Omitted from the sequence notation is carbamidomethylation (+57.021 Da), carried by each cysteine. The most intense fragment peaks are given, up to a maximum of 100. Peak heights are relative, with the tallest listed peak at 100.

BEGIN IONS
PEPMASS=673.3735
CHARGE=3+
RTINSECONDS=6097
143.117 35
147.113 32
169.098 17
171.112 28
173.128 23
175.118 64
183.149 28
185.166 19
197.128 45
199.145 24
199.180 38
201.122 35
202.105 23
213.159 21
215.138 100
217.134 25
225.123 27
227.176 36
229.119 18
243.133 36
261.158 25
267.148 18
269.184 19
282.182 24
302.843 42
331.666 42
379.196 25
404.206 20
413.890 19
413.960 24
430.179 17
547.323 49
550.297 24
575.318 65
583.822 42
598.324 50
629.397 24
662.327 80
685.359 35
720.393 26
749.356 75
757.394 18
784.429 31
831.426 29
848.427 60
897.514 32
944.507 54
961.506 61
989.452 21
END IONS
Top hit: [Gln->pyro-Glu]-QLGPPVQQIILVSPM[Oxidation]GVSR (prob. 99%)
Mods: cyclisation to pyroglutamate on the N-terminus and oxidation on M15 | Formula: C90H152N24O26S | Calculated mass: 2017.1030 Da | Precursor error: -2.2 ppm | Explained intensity: 59% | Bonds covered: 10 of 18 | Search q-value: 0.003 | Taxon: Mus musculus | Order not shown by the fragments: Q1-L2, G3-P4, P5-V6, P14-S18
Interpreted peaks:
- y6+, 662.327
- y7+, 749.356
- b6+, 575.318
- y1+, 175.118
- y9+, 961.506
- y8+, 848.427
- b9+, 944.507
- y6-CH4SO+, 598.324
- a6+, 547.323
- a2+, 197.128
- y6++, 331.666
- int(II-CO), 199.180
- int(II), 227.176
- b7-H2O+, 685.359
- int(LG-CO), 143.117
- y9-CH4SO+, 897.514
- y8-CH4SO+, 784.429
- b8+, 831.426
- int(LG), 171.112
- b2+, 225.123
- b4+, 379.196
- int(PPVQQ), 550.297
- int(LV), 213.159
- int(LV-CO), 185.166

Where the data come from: The origin of the sample is Mus musculus. Recorded for this sample: strain: C57BL/6; material: jejunum enterocytes. Digestion of the proteins employed trypsin. Peptide fragmentation: HCD.